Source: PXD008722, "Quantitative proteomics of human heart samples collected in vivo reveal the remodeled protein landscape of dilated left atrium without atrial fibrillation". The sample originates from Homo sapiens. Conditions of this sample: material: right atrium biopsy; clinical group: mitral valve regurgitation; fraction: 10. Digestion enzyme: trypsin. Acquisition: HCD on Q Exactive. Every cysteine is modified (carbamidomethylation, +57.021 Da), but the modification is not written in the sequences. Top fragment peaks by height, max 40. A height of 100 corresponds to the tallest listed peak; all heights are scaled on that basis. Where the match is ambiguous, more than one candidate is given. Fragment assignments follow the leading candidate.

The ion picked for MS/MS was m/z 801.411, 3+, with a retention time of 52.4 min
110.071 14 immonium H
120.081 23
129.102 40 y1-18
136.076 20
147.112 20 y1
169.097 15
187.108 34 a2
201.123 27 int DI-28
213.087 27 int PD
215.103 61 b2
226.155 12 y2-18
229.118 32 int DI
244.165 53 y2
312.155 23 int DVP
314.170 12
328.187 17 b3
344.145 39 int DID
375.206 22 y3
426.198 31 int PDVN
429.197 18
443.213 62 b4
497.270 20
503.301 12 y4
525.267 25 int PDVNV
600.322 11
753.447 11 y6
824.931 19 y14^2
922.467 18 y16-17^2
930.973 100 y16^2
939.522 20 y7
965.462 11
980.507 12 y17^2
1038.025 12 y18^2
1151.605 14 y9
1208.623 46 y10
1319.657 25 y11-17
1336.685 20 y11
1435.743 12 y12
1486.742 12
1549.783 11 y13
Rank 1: VDIDVPDVNVQGPDWHLKMPK 99%
Mods: none
Intensity explained: 86%
Bond coverage: 16 of 20
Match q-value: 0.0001
Source protein: Neuroblast differentiation-associated protein AHNAK (AHNAK, Q09666)
Protein positions: 2876-2896
Organism: Homo sapiens
Measured neutral mass: 2401.211 Da
Stretches of unproven order: V1-D2, P6-D7, P13-D14, H16-L17